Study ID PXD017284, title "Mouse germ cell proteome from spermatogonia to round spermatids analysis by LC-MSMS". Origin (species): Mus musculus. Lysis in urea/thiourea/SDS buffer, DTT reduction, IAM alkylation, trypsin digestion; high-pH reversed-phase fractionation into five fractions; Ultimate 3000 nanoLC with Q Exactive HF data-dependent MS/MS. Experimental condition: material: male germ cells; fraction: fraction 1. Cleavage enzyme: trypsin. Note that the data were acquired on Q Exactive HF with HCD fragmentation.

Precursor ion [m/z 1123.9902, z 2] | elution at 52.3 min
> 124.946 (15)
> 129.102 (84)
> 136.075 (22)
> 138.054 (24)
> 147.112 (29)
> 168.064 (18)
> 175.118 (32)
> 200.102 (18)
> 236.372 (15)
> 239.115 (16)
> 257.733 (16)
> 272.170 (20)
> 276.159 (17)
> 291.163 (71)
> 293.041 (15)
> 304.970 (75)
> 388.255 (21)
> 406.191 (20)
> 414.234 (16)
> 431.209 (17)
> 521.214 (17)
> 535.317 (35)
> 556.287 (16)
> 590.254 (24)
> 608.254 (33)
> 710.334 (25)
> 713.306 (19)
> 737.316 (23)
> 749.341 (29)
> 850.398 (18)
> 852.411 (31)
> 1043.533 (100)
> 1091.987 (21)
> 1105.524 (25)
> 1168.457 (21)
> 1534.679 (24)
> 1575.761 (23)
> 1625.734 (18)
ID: AQQM(ox)HTGPVLDVC(cam)WSDDGSK
Probability: 0.90
Other possibilities: none found
PTMs: oxidation on M4 and carbamidomethylation on C13
Theoretical neutral mass: 2245.9732 Da
Cleavages seen: 8 of 19
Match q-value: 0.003
Annotation:
129.102 y1-H2O
147.112 y1
200.102 b2
291.163 y3
406.191 y4
521.214 y5
608.254 y6
713.306 b6
1091.987 precursor-CH4SO++
1168.457 y10
1534.679 y14